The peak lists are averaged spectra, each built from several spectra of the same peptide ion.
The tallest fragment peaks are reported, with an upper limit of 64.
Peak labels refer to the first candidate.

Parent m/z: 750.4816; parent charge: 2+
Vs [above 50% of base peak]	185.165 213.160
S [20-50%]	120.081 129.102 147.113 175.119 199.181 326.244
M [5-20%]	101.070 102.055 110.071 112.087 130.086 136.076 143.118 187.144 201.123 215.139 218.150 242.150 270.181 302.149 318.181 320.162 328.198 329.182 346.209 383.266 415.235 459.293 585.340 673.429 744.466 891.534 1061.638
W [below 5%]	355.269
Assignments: 147.113 -> y1 +K, 218.150 -> y2 +A, 346.209 -> y3 +Q, 459.293 -> y4 +L, 673.429 -> y6 +TL, 744.466 -> y7 +A, 891.534 -> y8 +F, 1061.638 -> y10 +GL, 213.160 -> b2 +VI, 326.244 -> b3 +L, 129.102 -> y1-H2O, 130.086 -> y1-NH3, 201.123 -> y2-NH3, 328.198 -> y3-H2O, 329.182 -> y3-NH3, 185.165 -> a2, 187.144 -> TL-CO internal, 215.139 -> TL internal, 242.150 -> LQ internal, 302.149 -> FAT-H2O internal, 318.181 -> GLF internal, 320.162 -> FAT internal, 101.070 -> imm(Q), 120.081 -> imm(F)
What it could be:
  VILLGLFATLLQAK (high, 99%)
Chemical formula: C73H126N16O17
Calculated monoisotopic mass: 1498.9487 Da
Matched intensity: 74%
From protein: Uncharacterized protein YbjD (ybjD, P75828)
Residues: 264-277

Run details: The sample comes from Escherichia coli. These are HCD spectra.